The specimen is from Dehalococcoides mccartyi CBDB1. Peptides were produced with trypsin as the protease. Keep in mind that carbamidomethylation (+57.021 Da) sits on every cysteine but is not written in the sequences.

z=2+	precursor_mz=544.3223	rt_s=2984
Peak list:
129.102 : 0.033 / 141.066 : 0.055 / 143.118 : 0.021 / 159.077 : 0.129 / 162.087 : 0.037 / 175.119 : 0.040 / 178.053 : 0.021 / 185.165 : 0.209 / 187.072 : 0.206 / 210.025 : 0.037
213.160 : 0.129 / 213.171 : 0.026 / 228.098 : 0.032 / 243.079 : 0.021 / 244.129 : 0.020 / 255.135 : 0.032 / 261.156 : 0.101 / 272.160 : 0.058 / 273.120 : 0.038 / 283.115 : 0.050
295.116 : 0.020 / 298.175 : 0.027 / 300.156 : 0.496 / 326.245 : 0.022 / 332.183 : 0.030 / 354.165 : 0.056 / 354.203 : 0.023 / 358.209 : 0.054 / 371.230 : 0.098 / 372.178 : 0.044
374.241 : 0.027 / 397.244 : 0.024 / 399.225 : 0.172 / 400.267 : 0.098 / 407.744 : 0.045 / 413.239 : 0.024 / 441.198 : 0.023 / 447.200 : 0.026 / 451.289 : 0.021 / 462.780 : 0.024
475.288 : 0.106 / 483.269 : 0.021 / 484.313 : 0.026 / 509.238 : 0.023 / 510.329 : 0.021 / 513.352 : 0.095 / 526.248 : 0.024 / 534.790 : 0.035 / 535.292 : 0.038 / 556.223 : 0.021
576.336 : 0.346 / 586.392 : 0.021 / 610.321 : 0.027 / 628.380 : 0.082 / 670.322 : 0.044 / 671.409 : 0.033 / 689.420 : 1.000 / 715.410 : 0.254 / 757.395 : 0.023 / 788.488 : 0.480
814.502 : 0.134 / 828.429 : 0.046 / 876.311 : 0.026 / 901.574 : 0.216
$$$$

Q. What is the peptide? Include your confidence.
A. GELVITTINK [0.99]

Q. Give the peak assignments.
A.
129.10 y1-H2O
159.08 a2
185.17 internal LV-CO
187.07 b2
213.16 internal LV
244.13 y2-NH3
261.16 y2
272.16 a3
300.16 b3
326.25 internal LVI
371.23 a4
374.24 y3
399.23 b4
451.29 y8^2
475.29 y4
576.34 y5
671.41 y6-H2O
689.42 y6
788.49 y7
901.57 y8

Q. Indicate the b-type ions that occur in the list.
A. b2, b3 and b4.